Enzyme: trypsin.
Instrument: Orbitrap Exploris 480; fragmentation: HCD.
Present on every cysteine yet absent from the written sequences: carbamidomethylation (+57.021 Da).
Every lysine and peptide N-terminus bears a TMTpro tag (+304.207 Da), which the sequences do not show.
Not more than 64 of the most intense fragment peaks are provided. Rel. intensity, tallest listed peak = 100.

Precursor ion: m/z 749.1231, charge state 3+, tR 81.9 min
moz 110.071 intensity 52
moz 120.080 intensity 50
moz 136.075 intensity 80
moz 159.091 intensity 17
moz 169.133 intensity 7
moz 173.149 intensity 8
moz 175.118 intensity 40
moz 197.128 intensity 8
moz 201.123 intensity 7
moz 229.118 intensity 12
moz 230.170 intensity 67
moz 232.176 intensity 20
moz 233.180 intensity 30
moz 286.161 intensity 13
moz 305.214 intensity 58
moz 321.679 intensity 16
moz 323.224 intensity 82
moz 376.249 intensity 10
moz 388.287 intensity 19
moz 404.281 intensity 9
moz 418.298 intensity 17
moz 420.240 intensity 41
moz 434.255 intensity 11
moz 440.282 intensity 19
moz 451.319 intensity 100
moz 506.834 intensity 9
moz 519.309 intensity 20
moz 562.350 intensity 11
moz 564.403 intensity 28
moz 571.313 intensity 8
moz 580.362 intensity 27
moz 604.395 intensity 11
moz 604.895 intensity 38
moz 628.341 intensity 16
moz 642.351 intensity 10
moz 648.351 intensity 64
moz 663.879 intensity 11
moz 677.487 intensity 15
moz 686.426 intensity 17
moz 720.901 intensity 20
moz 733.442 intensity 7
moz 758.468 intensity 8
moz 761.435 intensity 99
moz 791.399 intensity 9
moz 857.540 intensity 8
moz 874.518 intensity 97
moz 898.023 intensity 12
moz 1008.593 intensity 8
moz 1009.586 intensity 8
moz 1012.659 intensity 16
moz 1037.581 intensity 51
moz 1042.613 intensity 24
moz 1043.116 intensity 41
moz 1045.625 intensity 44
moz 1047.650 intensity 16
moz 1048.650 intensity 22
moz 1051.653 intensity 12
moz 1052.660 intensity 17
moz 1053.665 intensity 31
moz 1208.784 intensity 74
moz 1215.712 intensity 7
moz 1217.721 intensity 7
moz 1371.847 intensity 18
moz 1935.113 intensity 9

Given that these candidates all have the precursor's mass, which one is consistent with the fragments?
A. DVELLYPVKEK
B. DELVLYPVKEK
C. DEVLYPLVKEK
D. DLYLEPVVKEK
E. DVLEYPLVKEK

A.

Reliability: 99%
Fragment ions:
451.319	y1
580.362	y2
1012.659	y3
506.834	y3++
1208.784	y5
604.895	y5++
1371.847	y6
686.426	y6++
420.240	b1
519.309	b2
648.351	b3
761.435	b4
874.518	b5
1037.581	b6
898.023	b10++
562.350	y2-H2O
733.442	a4
1009.586	a6
169.133	internal-PV-CO
197.128	internal-PV
201.123	internal-VE-CO
229.118	internal-VE
758.468	internal-PVKE
136.075	imm(Y)
305.214	tag ion